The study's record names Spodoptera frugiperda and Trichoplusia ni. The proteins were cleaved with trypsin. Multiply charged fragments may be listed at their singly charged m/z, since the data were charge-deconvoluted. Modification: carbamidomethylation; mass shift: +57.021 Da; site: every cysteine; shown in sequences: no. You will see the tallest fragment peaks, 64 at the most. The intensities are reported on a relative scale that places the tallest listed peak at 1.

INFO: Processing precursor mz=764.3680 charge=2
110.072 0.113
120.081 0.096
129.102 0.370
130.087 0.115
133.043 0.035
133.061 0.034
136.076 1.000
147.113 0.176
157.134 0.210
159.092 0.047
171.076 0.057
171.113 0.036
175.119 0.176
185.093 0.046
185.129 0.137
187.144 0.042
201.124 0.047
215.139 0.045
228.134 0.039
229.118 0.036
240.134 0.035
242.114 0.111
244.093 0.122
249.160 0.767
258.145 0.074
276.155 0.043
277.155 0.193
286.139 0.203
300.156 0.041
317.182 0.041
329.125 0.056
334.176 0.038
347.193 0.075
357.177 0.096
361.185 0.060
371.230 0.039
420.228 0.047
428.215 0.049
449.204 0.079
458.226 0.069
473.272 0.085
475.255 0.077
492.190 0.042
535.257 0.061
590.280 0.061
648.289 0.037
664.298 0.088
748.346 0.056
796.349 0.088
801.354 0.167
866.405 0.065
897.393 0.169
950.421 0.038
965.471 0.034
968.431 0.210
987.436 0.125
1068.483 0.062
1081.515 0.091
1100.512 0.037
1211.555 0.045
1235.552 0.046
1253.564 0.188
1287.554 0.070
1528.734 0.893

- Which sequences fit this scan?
  ALDQLWHEDCLK [firm, 99%]

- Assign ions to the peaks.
  110.072 Imm-H, 129.102 y1-H2O, 130.087 y1-NH3, 133.043 Imm-C(cam), 147.113 y1, 157.134 a2, 159.092 Imm-W, 185.129 b2, 300.156 b3, 420.228 y3, 428.215 b4, 535.257 y4, 664.298 y5, 801.354 y6, 987.436 y7, 1100.512 y8, 1211.555 y9-NH3